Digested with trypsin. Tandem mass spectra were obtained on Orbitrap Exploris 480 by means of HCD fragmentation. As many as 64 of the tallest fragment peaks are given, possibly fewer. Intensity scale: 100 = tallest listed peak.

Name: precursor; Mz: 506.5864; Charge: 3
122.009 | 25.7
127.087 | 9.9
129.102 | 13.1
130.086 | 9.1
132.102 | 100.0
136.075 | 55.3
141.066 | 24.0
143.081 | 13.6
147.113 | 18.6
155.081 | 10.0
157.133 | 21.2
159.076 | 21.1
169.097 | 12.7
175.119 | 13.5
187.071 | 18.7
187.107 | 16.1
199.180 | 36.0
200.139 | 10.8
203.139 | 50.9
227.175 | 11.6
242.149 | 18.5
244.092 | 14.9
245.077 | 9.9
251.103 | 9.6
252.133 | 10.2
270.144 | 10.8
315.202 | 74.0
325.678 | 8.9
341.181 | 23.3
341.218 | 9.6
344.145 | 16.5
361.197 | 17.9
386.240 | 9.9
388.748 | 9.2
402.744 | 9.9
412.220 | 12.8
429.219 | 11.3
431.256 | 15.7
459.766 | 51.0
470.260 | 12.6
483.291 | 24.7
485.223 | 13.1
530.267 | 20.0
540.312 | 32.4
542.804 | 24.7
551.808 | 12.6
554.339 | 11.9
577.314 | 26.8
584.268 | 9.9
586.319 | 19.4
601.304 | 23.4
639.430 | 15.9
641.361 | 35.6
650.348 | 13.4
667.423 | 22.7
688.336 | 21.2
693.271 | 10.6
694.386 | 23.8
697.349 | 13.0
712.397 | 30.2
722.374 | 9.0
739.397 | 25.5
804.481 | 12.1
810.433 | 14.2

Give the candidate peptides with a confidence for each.
  ADVEDYLATGPAPAK (confidence 0.99)

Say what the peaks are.
y1-H2O	129.102
y1-NH3	130.086
immonium Y	136.075
y1	147.113
a2	159.076
b2	187.071
y2-H2O	200.139
y5(2+)	242.149
y3	315.202
internal DVE	344.145
y4	386.240
y5	483.291
y6	540.312
y7	641.361
b6	693.271
y8-H2O	694.386
y8	712.397

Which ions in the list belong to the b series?
b2 and b6.

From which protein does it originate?
Acetyltransferase component of pyruvate dehydrogenase complex (AXG93_3822s1260, A0A176WJT1), residues 466 to 480; it is shared, with other genes numbering 1.

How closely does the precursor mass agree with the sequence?
The calculated m/z is 506.5876, so the error is -2.3 ppm.